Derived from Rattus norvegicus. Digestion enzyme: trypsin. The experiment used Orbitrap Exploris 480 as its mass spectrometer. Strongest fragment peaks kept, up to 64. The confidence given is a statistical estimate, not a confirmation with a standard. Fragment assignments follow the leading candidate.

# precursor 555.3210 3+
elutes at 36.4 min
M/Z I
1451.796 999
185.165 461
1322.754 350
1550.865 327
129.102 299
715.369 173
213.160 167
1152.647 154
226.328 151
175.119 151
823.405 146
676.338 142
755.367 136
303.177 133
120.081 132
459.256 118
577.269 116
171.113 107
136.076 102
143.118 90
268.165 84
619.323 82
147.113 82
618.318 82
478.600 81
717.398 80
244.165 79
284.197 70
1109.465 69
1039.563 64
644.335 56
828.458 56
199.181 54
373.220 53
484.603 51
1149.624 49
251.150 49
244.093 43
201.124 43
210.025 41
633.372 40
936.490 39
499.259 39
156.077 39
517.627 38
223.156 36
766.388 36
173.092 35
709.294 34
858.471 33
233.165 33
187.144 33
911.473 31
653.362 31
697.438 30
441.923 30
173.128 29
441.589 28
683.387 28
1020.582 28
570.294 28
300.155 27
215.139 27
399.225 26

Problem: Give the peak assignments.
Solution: y1 at 175.119; y2 at 303.177; y6 at 755.367; y7 at 911.473; y8 at 1039.563; y9 at 1152.647; y10++ at 633.372; y11 at 1322.754; y11+++ at 441.589; y12 at 1451.796; y12+++ at 484.603; y13 at 1550.865; y13+++ at 517.627; b2 at 213.160; b4 at 399.225; y11-NH3++ at 653.362; y12-H2O++ at 717.398; a2 at 185.165; internal GI-CO at 143.118; internal GI at 171.113; internal GIL at 284.197; internal EGI at 300.155; y11+++ isotope at 441.923

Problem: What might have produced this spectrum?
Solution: IVEGILKRPPEEQR (prob. 99%)
Likely interfering peptide: ATLFVSNNSR, 2+, precursor 554.79. Ions: b2 at 173.092; y5 at 577.269; y6 at 676.338; y7 at 823.405; y8 at 936.490